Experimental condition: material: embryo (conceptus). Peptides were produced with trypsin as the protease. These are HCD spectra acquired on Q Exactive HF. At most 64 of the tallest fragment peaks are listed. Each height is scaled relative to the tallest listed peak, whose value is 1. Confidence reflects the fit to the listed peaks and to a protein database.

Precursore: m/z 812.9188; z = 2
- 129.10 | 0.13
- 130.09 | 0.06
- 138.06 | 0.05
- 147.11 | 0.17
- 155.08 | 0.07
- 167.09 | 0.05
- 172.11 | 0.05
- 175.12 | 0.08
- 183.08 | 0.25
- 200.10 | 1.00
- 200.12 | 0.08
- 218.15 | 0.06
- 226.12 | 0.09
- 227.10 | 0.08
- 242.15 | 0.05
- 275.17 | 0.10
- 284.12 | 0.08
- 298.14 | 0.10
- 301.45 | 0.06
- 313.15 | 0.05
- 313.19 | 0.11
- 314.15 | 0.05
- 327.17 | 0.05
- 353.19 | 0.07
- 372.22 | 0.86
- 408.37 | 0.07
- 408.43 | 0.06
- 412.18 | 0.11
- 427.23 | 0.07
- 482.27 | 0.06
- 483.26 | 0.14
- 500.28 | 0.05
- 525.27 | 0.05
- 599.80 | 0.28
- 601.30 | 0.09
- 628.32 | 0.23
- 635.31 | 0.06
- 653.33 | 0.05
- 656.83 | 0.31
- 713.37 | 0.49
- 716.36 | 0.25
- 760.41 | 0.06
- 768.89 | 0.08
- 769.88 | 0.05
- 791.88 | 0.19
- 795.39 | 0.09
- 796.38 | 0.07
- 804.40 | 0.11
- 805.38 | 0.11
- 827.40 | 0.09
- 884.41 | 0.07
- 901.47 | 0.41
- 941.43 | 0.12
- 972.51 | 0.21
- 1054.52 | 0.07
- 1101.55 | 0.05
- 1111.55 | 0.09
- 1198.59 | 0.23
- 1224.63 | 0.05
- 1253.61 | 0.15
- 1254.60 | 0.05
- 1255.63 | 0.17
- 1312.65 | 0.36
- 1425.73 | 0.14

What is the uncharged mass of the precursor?
With 1.00728 as the proton mass, (m/z − 1.00728) × 2 = 1623.823 Da.

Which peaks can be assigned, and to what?
ion	m/z
y1-H2O	129.10
y1-NH3	130.09
y1	147.11
int GP	155.08
a2	172.11
b2-NH3	183.08
b2	200.10
y2	218.15
int QP	226.12
int PE	227.10
int QL	242.15
y3	275.17
int GPE	284.12
int PEA	298.14
b3	313.19
b4-NH3	353.19
y4	372.22
int EQPG	412.18
b5	427.23
y5-NH3	483.26
y5	500.28
y12²⁺	599.80
y13²⁺	628.32
b7-H2O	635.31
b7	653.33
y14²⁺	656.83
y15²⁺	713.37
y7	716.36
y16-NH3²⁺	768.89
precursor-NH3²⁺	804.40
y9	901.47
y10	972.51
y11	1101.55
y12	1198.59
b13	1253.61
y13	1255.63
y14	1312.65
y15	1425.73

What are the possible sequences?
AQLGGPEAGKSEQPGAK (0.99)

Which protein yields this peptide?
Heat shock protein beta-1 (HSPB1, A0A3Q2GTN6), residues 173 to 189.

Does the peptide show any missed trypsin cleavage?
1: after K10.

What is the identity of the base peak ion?
The ion observed at m/z 200.10 is b2. It represents the first 2 residues (AQ), charge 1+.